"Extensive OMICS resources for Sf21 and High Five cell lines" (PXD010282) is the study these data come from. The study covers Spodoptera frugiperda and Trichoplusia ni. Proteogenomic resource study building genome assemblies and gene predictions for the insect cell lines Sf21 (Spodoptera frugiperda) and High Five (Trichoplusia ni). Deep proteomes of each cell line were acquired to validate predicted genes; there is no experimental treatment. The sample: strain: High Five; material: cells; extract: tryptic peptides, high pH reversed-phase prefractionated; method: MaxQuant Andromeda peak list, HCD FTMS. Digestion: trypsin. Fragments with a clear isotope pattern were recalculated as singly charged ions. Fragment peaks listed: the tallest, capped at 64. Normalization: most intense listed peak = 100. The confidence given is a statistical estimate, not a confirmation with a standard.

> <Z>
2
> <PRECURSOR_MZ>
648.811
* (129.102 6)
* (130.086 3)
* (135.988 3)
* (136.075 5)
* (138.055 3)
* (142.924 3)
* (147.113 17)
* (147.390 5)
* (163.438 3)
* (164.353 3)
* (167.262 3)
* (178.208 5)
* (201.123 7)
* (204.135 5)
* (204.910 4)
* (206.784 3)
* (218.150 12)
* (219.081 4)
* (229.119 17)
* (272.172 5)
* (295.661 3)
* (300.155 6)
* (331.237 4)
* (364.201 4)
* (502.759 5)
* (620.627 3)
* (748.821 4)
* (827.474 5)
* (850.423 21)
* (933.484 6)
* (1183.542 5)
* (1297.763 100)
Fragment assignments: [(147.113, "y(1) +K"), (218.150, "y(2) +A"), (331.237, "y(3) +L"), (850.423, "y(7)"), (1183.542, "y(10) +DAM[+15.9949]"), (229.119, "b(2) +LD"), (300.155, "b(3) +A"), (129.102, "y(1)-H2O"), (130.086, "y(1)-NH3"), (295.661, "y(5)-NH3++"), (201.123, "a(2)")]
Call: LDAM[+15.9949]ENEFLAK - 99%
Mods: oxidation on M4 | Calculated mass: 1295.6068 Da | Intensity explained: 36% | Bonds covered: 7 of 10 | Neutral mass: 1295.607 Da